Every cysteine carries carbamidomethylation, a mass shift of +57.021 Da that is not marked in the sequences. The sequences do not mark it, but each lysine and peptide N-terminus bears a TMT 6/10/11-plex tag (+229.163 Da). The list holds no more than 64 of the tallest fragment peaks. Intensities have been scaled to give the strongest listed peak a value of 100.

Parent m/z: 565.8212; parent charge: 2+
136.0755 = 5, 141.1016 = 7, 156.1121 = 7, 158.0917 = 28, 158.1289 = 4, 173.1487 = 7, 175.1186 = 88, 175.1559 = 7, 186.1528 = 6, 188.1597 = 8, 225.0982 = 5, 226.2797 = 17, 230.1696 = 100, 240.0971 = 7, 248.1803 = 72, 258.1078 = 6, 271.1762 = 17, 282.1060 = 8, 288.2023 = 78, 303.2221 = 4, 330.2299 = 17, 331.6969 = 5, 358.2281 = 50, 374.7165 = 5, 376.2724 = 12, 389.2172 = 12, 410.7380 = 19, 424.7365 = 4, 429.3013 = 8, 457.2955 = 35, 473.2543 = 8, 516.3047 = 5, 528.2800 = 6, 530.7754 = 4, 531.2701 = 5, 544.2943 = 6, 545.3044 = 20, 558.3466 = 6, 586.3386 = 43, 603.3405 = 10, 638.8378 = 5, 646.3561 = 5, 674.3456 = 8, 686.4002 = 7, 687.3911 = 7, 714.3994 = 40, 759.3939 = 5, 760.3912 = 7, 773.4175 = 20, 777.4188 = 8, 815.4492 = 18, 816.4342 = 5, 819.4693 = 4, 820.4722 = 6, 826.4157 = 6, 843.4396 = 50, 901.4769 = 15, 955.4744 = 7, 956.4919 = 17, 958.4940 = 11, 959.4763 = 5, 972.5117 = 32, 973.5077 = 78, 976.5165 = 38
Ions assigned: y1 175.1186, y2 288.2023, y4 545.3044, y5 674.3456, y6 773.4175, b1 358.2281, b2 457.2955, b3 586.3386, b4 714.3994, b5 843.4396, y1-NH3 158.0917, y2-NH3 271.1762, y4-NH3 528.2800, b5-NH3 826.4157, a1 330.2299, a2 429.3013, a3 558.3466, a4 686.4002, a5 815.4492, int(EQ-H2O) 240.0971, int(EQ) 258.1078, cleaved tag 230.1696
First choice: QVEQELR (99%)
Mods: only the fixed ones | Mass error: -1.4 ppm | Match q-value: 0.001 | Species: Homo sapiens

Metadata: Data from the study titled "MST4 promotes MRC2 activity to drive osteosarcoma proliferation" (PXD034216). organism=Homo sapiens. The sample: strain: SaOS-2; material: osteosarcoma cells; tmt mix: MST4 overexpression and empty vector control, three replicates each. Enzyme: trypsin. Instrument: Orbitrap Fusion, HCD.